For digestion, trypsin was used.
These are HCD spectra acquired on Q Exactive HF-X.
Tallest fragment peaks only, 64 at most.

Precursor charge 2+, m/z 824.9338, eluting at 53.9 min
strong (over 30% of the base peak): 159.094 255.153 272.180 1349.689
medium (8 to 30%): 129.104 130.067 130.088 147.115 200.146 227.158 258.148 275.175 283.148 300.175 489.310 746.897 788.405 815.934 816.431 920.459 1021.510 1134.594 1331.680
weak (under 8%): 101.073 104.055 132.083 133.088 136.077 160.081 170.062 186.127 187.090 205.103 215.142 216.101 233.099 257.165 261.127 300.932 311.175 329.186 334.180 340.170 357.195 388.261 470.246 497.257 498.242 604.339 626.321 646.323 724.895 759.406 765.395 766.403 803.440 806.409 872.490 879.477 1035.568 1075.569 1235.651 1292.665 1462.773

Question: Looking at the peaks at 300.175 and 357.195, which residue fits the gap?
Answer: It works out to 57.020, which fits glycine (G) (residue mass 57.021).

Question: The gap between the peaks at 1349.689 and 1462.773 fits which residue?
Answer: The peaks are 113.084 apart, matching leucine or isoleucine (L/I) with residue mass 113.084.

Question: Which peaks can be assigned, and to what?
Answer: 147.115 y1 +K, 275.175 y2 +Q, 388.261 y3 +I, 489.310 y4 +T, 604.339 y5 +D, 806.409 y6 +W(ox), 920.459 y7 +N, 1021.510 y8 +T, 1134.594 y9 +L, 1235.651 y10 +T, 1292.665 y11 +G, 1349.689 y12 +G, 1462.773 y13 +L, 300.175 b2 +WL, 357.195 b3 +G, 129.104 y1-H2O, 130.088 y1-NH3, 257.165 y2-H2O, 258.148 y2-NH3, 788.405 y6-H2O, 1331.680 y12-H2O, 497.257 b5-H2O, 272.180 a2, 815.934 p-H2O²⁺, 215.142 int TL, 216.101 int TN, 311.175 int LTN-H2O, 329.186 int LTN, 101.073 Imm-Q, 159.094 Imm-W, 816.431 p-H2O²⁺ M+1

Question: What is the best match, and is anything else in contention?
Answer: WLGGTLTNW(ox)DTIQK (high)